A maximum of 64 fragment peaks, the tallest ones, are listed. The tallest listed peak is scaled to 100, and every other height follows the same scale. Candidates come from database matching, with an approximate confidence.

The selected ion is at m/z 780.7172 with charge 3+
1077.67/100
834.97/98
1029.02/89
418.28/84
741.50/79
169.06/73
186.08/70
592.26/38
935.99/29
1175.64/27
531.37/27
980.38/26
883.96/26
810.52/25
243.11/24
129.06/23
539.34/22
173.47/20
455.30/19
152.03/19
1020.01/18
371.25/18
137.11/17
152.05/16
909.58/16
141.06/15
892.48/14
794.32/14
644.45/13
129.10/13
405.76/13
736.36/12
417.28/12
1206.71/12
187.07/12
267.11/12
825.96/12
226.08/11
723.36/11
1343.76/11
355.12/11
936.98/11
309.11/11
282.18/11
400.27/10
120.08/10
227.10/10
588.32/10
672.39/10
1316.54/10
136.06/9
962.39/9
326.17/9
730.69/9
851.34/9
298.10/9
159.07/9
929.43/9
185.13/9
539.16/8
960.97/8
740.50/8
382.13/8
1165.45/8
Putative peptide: GQGESDPLDHEPAVS[Phospho]PLLPR[Label:13C(6)15N(4)]K[Label:13C(6)15N(2)] (0.99)
Theoretical neutral mass: 2339.1278 Da
Error: +0.9 ppm
Bonds covered: 8 of 20
From protein: Tyrosine-protein kinase ABL1 (ABL1, P00519)
Assigned peaks:
y1-H2O+: 137.11
internal-GE-CO: 159.07
b2-NH3+: 169.06
b2+: 186.08
internal-GE: 187.07
b3-NH3+: 226.08
internal-EP: 227.10
b3+: 243.11
internal-HE: 267.11
internal-DPL: 326.17
b4-NH3+: 355.12
y6++: 371.25
internal-DHE: 382.13
y3-H2O+: 400.27
y7-H3PO4++: 405.76
y3+: 418.28
y8-H3PO4++: 455.30
y4+: 531.37
y10-H3PO4++: 539.34
y10++: 588.32
internal-PLDHE: 592.26
y5+: 644.45
y12-H3PO4++: 672.39
y6+: 741.50
y7-H3PO4+: 810.52
y15-H3PO4++: 834.97
y15++: 883.96
y16-H3PO4++: 892.48
y8-H3PO4+: 909.58
y17-H3PO4++: 935.99
y19-H3PO4++: 1029.02
y10-H3PO4+: 1077.67
b11+: 1165.45
y10+: 1175.64
y11-H3PO4+: 1206.71
b13-NH3+: 1316.54
y12-H3PO4+: 1343.76

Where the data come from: The sample comes from Homo sapiens. Instrument used: Orbitrap Fusion.